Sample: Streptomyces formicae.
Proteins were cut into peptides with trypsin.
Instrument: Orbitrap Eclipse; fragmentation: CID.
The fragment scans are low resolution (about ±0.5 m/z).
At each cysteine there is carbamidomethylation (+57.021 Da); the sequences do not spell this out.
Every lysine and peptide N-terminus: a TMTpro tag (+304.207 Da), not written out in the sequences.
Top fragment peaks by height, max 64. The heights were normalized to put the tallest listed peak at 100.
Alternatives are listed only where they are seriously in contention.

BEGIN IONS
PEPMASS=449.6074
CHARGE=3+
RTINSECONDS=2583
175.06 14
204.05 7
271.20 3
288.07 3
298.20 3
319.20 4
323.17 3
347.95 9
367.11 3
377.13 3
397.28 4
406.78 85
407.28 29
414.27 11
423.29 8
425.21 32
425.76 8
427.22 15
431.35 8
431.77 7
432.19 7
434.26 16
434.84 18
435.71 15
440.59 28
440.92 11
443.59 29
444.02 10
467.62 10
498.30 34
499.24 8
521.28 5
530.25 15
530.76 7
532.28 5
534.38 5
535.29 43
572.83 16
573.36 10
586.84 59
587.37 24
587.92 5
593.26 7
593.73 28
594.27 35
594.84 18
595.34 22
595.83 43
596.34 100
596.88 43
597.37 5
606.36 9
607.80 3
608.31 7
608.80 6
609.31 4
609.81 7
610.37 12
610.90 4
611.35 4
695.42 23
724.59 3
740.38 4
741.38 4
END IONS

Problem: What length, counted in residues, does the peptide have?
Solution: Its length is 9 residues.

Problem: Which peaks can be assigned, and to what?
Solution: [(175.06, "y1 +R"), (288.07, "y2 +L"), (498.30, "y4 +PI"), (741.38, "y6 +SR"), (406.78, "y7^2 +A"), (535.29, "b2 +TE"), (606.36, "b3 +A"), (425.21, "b5^2 +SR"), (530.25, "b7^2 +PI"), (586.84, "b8^2 +L"), (443.59, "prec-H2O^3"), (499.24, "y4 M+1")]

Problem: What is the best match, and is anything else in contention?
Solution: TEASRPILR
Probability: 99%
Close rivals: none

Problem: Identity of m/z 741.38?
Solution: m/z 741.38 is labelled y6, which refers to the last 6 residues (SRPILR), charge 1+.